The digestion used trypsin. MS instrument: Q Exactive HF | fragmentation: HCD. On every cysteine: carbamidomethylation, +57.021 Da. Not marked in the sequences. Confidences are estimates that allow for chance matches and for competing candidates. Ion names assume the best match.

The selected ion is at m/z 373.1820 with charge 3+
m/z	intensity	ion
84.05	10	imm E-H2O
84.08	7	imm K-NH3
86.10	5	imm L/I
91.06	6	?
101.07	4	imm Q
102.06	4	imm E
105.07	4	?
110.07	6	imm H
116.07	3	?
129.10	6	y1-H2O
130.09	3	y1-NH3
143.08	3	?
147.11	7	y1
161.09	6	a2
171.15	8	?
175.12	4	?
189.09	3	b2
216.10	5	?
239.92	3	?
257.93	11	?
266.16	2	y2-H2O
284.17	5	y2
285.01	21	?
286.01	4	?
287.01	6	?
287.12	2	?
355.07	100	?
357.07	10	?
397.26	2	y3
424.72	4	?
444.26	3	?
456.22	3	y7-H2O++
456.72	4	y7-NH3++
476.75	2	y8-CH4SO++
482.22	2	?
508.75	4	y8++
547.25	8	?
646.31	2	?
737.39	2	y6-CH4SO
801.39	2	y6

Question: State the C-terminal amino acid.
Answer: K, lysine.

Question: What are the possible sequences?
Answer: {"TSQM[Oxidation]QELHK": "secure"}

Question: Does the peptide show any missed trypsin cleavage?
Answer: Zero missed sites.